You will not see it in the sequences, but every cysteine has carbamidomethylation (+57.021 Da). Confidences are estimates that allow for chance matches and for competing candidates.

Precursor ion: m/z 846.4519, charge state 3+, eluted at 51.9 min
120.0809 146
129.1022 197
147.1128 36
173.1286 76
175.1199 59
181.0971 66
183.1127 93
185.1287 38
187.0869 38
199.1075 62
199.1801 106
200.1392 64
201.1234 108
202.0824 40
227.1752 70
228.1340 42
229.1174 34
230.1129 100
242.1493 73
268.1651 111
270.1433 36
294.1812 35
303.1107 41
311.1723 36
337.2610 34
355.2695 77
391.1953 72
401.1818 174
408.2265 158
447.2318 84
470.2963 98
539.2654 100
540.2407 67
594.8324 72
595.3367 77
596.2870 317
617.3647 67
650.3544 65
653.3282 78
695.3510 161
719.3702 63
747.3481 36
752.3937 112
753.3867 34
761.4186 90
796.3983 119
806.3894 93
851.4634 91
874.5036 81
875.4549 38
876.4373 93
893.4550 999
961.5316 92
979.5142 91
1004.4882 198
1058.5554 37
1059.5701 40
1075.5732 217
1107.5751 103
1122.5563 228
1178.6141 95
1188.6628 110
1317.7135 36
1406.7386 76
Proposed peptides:
1) KLLDFGSLSNLQVTQPTVGMNFK: near certain, 99%
Modified residues: none
Precursor error: -0.8 ppm
Intensity explained: 77%
Bond coverage: 17 of 22
From protein: Small ribosomal subunit protein eS17 (RPS17, P08708)
Identified fragments:
y_1 147.1128
y_2 294.1812
y_3 408.2265
y_4 539.2654
y_5 596.2870
y_6 695.3510
y_7 796.3983
y_8 893.4550
y_8^2 447.2318
y_10 1122.5563
b_3 355.2695
b_4 470.2963
b_5 617.3647
b_7 761.4186
b_8 874.5036
b_9 961.5316
b_10 1075.5732
b_11 1188.6628
b_11^2 594.8324
y_1-H2O 129.1022
y_3-NH3 391.1953
y_8-H2O 875.4549
y_8-NH3 876.4373
y_9-NH3 1004.4882
b_3-H2O 337.2610
b_10-NH3 1058.5554
b_12-NH3^2 650.3544
int(SL-CO) 173.1286
int(PT-H2O) 181.0971
int(SL-H2O) 183.1127
int(PT) 199.1075
int(LL-CO) 199.1801
int(NL-CO) 200.1392
int(SL) 201.1234
int(SN) 202.0824
int(LL) 227.1752
int(NL) 228.1340
int(LD) 229.1174
int(TQ) 230.1129
int(LQ) 242.1493
int(GMN) 303.1107
F immonium 120.0809
b_11^2 iso1 595.3367

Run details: The sample material stems from Homo sapiens. MS/MS fragmentation: HCD.